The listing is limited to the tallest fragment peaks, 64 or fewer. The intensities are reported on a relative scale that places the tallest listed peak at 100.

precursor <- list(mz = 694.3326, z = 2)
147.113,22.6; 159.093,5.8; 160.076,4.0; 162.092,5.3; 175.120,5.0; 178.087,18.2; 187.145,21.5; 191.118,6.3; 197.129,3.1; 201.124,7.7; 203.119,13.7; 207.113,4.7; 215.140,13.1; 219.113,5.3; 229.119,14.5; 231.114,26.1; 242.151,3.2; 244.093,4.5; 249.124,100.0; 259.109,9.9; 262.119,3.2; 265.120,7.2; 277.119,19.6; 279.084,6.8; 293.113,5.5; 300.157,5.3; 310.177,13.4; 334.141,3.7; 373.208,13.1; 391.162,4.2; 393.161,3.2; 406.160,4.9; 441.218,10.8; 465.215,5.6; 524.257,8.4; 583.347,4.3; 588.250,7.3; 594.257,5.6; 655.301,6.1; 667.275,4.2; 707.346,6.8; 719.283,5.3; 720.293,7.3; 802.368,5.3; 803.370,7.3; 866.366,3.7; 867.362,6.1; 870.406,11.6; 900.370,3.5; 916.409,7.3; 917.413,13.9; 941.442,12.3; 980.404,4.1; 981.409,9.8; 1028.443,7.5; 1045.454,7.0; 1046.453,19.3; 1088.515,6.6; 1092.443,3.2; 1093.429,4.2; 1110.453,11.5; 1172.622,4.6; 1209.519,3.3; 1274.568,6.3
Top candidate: IN[+0.9840]AFAYLEC[+57.0215]SAK
Match probability: 99%
Mods: deamidation on N2 and carbamidomethylation on C9 | Monoisotopic mass: 1386.6490 Da | Error: +1.2 ppm | Bond coverage: 9 of 11 | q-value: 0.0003 | Observed mass: 1386.651 Da
Peak identities:
147.113,y1
465.215,y4
594.257,y5
707.346,y6
870.406,y7
941.442,y8
1088.515,y9
1274.568,y11
229.119,b2
300.157,b3
201.124,a2

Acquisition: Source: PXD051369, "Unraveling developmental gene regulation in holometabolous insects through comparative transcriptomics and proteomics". The sample analysed here came from Bombyx mori. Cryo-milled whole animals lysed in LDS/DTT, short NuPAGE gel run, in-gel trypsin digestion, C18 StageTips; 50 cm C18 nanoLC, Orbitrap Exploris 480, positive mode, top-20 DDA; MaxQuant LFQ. Experimental condition: material: whole animal; time: pupa, day 3 post-pupation; stage: pupa. Protease: trypsin. MS2 spectra: HCD, acquired on Orbitrap Exploris 480.